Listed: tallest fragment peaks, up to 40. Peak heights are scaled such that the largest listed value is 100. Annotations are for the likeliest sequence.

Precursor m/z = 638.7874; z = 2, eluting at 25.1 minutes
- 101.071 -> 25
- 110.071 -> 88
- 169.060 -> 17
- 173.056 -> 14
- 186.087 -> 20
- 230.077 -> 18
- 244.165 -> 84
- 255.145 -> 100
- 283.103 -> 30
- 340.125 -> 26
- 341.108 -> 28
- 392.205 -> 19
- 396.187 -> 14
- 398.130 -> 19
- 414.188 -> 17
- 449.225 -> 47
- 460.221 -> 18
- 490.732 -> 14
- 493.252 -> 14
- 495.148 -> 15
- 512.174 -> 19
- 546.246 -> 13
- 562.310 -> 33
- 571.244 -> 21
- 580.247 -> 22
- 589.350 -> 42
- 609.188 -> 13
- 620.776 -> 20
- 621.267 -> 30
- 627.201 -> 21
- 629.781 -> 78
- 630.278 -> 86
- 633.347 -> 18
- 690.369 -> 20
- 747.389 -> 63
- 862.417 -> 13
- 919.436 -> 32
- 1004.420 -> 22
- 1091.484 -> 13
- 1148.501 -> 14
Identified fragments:
| m/z | ion |
|---|---|
| 255.145 | y(2) +HV |
| 392.205 | y(3) +H |
| 449.225 | y(4) +G |
| 562.310 | y(5) +L |
| 633.347 | y(6) +A |
| 690.369 | y(7) +G |
| 747.389 | y(8) +G |
| 862.417 | y(9) +D |
| 919.436 | y(10) +G |
| 460.221 | y(10)^2+ |
| 1091.484 | y(12) +GD |
| 546.246 | y(12)^2+ |
| 1148.501 | y(13) +G |
| 186.087 | b(2) +QG |
| 580.247 | b(13)^2+ |
| 169.060 | b(2)-17 |
| 340.125 | b(4)-18 |
| 341.108 | b(4)-17 |
| 398.130 | b(5)-17 |
| 512.174 | b(6)-18 |
| 627.201 | b(8)-17 |
| 1004.420 | b(12)-18 |
| 571.244 | b(13)-18^2+ |
| 101.071 | a(1) |
| 629.781 | prec-18^2+ |
| 630.278 | prec-17^2+ |
| 173.056 | int(GD) |
| 230.077 | int(GGD) |
| 110.071 | immonium H |
Match: QGGDGDGGALGHHV
ID confidence: 99%
Formula: C51H77N19O20
Calculated mass: 1275.5592 Da
Intensity explained: 76%
Cleavages seen: 12 of 13
Protein: Septin-2 (SEPTIN2, Q15019)
Taxon: Homo sapiens

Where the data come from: The material is from Homo sapiens. Sample details: strain: HCA2-hTert; material: primary fibroblasts; genotype: ATG5 knockout; treatment: heavy SILAC labeling (13C6 Arg, 13C6 Lys); time: 4 days of labeling; medium: SILAC MEM with 15% dialyzed FBS; setting: confluent quiescent culture; fraction: 2. Frag. method: HCD.